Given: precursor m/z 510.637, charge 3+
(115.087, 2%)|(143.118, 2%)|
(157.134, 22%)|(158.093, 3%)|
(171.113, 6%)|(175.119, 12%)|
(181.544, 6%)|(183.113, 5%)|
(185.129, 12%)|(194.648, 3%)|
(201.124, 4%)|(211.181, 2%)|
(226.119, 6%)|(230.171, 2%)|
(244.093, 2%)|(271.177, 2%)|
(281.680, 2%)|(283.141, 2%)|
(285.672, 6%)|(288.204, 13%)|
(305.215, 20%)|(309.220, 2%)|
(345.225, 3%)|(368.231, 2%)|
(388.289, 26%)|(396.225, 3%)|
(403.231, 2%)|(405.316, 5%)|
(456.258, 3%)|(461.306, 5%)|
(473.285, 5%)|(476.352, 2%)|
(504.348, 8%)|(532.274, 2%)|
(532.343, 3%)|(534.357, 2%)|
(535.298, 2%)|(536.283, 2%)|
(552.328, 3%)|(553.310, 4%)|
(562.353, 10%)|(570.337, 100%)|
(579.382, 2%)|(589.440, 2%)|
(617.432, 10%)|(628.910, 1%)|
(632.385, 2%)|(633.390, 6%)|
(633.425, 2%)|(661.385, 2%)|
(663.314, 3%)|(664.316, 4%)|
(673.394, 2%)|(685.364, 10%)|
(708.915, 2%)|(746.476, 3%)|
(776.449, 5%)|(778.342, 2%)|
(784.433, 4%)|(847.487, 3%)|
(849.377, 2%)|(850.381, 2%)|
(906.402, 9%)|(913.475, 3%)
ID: LAK(tmtpro)EVDPQGLR, 99%
Mods: a TMTpro tag on K3 | Molecular formula: C61[13C]7H117N17[15N]2O20 | Calculated monoisotopic mass: 1528.8898 Da | Share of listed intensity explained: 72% | Bond coverage: 10 of 10 | Order taken from the database: none
Labelled peaks:
| m/z | ion |
|---|---|
| 175.119 | y1 +R |
| 288.204 | y2 +L |
| 345.225 | y3 +G |
| 473.285 | y4 +Q |
| 570.337 | y5 +P |
| 285.672 | y5^2 |
| 685.364 | y6 +D |
| 784.433 | y7 +V |
| 913.475 | y8 +E |
| 673.394 | y9^2 +K(tmtpro) |
| 708.915 | y10^2 +A |
| 185.129 | b2 +LA |
| 617.432 | b3 +K(tmtpro) |
| 309.220 | b3^2 |
| 746.476 | b4 +E |
| 158.093 | y1-NH3 |
| 271.177 | y2-NH3 |
| 456.258 | y4-NH3 |
| 553.310 | y5-NH3 |
| 157.134 | a2 |
| 589.440 | a3 |
| 143.118 | internal GL-CO |
| 171.113 | internal GL |
| 226.119 | internal PQ |
| 283.141 | internal PQG |
| 396.225 | internal PQGL |
| 476.352 | internal AK(tmtpro)-CO |
| 504.348 | internal AK(tmtpro) |
| 534.357 | internal K(tmtpro)E-CO |
| 562.353 | internal K(tmtpro)E |
| 633.390 | internal AK(tmtpro)E |
| 776.449 | internal K(tmtpro)EVD |
| 305.215 | tag ion |

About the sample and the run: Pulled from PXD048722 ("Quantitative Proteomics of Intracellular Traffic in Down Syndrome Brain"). Source organism: Mus musculus. Sample details: strain: Ts65Dn x B6C3F1 offspring; material: cerebral cortex synaptic fraction; extract: Triton-insoluble synaptic fraction. The digesting enzyme was trypsin. Note that the instrument was Orbitrap Fusion.